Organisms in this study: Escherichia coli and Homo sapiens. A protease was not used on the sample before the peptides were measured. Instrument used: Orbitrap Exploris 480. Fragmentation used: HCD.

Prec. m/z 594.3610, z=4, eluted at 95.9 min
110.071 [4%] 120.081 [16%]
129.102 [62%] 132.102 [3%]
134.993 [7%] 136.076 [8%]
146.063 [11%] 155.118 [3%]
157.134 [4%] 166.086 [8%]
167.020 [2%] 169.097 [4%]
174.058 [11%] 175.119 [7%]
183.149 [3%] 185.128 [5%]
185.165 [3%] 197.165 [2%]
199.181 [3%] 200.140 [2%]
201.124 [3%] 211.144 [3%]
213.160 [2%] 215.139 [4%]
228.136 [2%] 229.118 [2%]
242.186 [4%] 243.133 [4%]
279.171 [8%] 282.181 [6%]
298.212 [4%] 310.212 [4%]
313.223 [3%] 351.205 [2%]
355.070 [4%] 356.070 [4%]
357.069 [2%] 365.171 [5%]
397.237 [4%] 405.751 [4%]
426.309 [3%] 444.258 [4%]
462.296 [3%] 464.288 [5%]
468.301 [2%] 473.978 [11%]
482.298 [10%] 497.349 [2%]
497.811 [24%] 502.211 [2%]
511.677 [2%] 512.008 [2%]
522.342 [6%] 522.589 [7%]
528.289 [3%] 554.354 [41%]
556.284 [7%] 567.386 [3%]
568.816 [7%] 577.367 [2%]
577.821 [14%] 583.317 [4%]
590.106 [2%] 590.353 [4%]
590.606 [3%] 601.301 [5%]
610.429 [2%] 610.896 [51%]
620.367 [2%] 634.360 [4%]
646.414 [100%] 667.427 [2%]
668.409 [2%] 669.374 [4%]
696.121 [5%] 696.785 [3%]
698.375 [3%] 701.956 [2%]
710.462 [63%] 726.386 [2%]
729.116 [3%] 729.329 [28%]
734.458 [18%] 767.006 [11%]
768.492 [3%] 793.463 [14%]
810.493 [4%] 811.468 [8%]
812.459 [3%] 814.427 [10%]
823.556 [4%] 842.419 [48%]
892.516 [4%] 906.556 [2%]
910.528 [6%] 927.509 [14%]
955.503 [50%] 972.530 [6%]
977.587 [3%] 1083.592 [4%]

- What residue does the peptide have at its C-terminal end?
  It is arginine (R).

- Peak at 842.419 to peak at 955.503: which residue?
  Taking the difference yields 113.084, in agreement with leucine or isoleucine (L/I), residue mass 113.084.

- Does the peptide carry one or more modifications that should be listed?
  Reportable modification: yes; acetylation on the N-terminus.

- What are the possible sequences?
  [+42.0106]-MDGRVQLIKALLALPIRPATR (confidence 99%)

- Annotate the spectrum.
  m/z 175.119: y1
m/z 444.258: y4
m/z 810.493: y7
m/z 405.751: y7++
m/z 462.296: y8++
m/z 497.811: y9++
m/z 554.354: y10++
m/z 610.896: y11++
m/z 646.414: y12++
m/z 710.462: y13++
m/z 473.978: y13+++
m/z 767.006: y14++
m/z 511.677: y14+++
m/z 696.121: y19+++
m/z 522.342: y19++++
m/z 734.458: y20+++
m/z 174.058: b1
m/z 502.211: b4
m/z 729.329: b6
m/z 365.171: b6++
m/z 842.419: b7
m/z 955.503: b8
m/z 1083.592: b9
m/z 577.821: b10++
m/z 634.360: b11++
m/z 793.463: y7-NH3
m/z 397.237: y7-NH3++
m/z 906.556: y8-NH3
m/z 977.587: y9-NH3
m/z 701.956: y13-NH3++
m/z 568.816: b10-H2O++
m/z 146.063: a1
m/z 814.427: a7
m/z 927.509: a8
m/z 590.106: prec-NH3++++
m/z 157.134: int AL-CO
m/z 169.097: int PA
m/z 183.149: int LP-CO
m/z 185.128: int AL
m/z 200.140: int KA
m/z 211.144: int LP
m/z 228.136: int VQ
m/z 242.186: int IK
m/z 282.181: int ALP
m/z 298.212: int ALL
m/z 313.223: int IKA
m/z 426.309: int LIKA
m/z 512.008: y14+++ isotope
m/z 522.589: y19++++ isotope
m/z 590.353: prec-NH3++++ isotope
m/z 590.606: prec-NH3++++ 2nd isotope